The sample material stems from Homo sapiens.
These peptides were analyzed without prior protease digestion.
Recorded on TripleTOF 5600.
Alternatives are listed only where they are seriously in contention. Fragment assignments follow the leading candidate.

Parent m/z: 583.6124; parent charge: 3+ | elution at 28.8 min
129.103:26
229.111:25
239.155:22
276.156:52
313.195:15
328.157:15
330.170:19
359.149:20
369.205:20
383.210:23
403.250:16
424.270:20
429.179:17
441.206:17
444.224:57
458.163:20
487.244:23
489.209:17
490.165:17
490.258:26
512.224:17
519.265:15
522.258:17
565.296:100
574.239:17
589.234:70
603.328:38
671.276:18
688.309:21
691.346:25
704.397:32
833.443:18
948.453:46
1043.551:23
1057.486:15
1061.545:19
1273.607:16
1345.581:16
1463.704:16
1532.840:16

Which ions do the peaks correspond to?
y2 = 276.156, y4 = 490.258, y5 = 603.328, y6 = 704.397, y7 = 833.443, y8 = 948.453, y9 = 1061.545, b5 = 589.234, b6 = 688.309, y9-H2O = 1043.551, y9-H2O 2+ = 522.258, y11-H2O = 1273.607, b6-NH3 = 671.276, TLD internal = 330.170, DENM internal = 490.165

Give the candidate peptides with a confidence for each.
1) VDENMVIDETLDVKE [90%]

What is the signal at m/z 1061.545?
mz=1061.545; ion=y9; description=the last 9 residues (IDETLDVKE), charge 1+

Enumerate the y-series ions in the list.
y2, y4, y5, y6, y7, y8 and y9.